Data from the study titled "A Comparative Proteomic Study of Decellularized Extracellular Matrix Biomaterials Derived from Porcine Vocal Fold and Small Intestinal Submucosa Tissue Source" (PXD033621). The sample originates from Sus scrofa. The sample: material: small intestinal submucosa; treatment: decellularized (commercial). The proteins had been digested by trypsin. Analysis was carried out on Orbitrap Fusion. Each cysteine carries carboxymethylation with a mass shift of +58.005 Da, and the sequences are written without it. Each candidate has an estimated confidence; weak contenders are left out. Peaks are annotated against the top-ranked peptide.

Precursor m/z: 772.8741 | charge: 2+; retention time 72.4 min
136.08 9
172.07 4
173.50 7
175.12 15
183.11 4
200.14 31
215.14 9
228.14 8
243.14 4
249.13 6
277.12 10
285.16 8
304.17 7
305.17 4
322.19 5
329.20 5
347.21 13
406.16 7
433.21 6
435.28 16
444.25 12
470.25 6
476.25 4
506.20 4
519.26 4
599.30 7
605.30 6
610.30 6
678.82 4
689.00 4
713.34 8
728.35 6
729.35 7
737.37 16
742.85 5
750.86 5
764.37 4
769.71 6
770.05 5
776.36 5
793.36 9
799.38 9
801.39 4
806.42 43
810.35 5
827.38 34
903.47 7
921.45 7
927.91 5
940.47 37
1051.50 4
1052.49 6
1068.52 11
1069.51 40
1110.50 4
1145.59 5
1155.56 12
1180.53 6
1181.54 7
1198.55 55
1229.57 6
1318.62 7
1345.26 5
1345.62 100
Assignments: y1 (175.12); y2 (322.19); y3 (435.28); y5 (713.34); y6 (827.38); y7 (940.47); y8 (1069.51); y9 (1198.55); y10 (1345.62); y11^2 (737.37); b2 (200.14); b3 (347.21); b4 (476.25); b5 (605.30); y2-NH3 (305.17); y6-NH3 (810.35); y8-H2O (1051.50); y8-NH3 (1052.49); y9-NH3 (1181.54); b2-NH3 (183.11); b3-H2O (329.20); parent-NH3^2 (764.37); int. EL-CO (215.14); int. LN (228.14); int. EL (243.14); int. FE-CO (249.13); int. FE (277.12); int. FEE (406.16); int. LNM(diox)D (506.20)
Assignment: AKFEELNM(diox)DLFR
Estimated confidence: 0.90
Runners-up: -
Mods: dioxidation on M8
Elemental formula: C68H105N17O22S
Calculated monoisotopic mass: 1543.7341 Da
Precursor mass error: -0.3 ppm
Explained intensity: 64%
Bond coverage: 10 of 11
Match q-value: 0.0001